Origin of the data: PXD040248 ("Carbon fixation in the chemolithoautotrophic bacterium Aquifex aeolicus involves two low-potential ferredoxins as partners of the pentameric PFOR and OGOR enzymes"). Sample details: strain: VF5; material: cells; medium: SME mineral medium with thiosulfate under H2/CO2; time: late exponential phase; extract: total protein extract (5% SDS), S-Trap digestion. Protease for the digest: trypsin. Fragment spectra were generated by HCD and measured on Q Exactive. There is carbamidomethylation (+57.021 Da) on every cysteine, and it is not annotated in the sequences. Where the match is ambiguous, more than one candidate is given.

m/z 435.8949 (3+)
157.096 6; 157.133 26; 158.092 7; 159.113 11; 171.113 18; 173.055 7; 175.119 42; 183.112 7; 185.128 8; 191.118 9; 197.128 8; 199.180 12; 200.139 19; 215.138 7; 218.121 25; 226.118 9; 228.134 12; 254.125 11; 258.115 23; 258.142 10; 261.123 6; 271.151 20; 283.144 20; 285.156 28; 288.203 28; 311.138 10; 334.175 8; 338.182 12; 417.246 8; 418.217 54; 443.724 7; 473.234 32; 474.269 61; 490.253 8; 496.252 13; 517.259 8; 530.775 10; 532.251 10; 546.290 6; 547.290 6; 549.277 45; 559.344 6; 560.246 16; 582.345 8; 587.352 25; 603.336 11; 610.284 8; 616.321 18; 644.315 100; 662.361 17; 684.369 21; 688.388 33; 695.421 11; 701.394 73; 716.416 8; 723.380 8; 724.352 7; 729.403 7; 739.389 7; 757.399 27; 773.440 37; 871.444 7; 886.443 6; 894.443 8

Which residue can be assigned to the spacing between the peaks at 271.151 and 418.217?
A gap of 147.066 fits phenylalanine (F), residue mass 147.068.

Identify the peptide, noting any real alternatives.
NRFPELNPYR
Confidence in the match: secure, 99%

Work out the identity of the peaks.
175.119 → y1
338.182 → y2
218.121 → y3^2
549.277 → y4
662.361 → y5
271.151 → b2
418.217 → b3
258.142 → b4^2
644.315 → b5
757.399 → b6
871.444 → b7
158.092 → y1-17
532.251 → y4-17
254.125 → b2-17
739.389 → b6-18
616.321 → a5
729.403 → a6
Probable second peptide in the scan: GINLGEIR, 2+, precursor 436.25. Ions: b2 171.113, b3 285.156, y2 288.203, y3 417.246, y4 474.269, y5 587.352, y6 701.394